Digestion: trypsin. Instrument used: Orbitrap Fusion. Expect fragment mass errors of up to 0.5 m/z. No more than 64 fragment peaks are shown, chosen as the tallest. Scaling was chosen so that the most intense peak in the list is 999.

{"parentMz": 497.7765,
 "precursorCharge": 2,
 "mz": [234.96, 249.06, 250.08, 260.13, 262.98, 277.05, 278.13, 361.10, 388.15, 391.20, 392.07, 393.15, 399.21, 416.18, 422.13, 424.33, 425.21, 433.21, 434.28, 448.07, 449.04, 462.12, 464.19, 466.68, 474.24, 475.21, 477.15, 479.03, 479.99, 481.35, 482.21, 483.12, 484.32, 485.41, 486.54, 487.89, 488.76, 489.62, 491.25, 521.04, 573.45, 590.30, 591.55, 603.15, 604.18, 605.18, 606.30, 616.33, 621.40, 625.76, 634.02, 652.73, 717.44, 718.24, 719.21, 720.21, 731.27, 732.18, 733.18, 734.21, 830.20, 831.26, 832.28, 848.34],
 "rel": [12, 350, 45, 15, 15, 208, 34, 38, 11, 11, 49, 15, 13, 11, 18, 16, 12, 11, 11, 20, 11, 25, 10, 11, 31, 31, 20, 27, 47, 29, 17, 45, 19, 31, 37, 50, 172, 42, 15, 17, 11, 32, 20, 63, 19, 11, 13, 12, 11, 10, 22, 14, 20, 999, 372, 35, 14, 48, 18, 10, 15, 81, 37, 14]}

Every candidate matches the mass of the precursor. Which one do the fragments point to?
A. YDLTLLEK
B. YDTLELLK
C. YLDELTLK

YLDELTLK (C). b and y ions matched: 7 for A, 4 for B and 12 for C.

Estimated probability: 99%
Ion assignments: 249.06 a2; 277.05 b2; 361.10 y3; 392.07 b3; 393.15 b3 M+1; 474.24 y4; 488.76 precursor-18^2+; 603.15 y5; 604.18 y5 M+1; 718.24 y6; 719.21 y6 M+1; 831.26 y7; 832.28 y7 M+1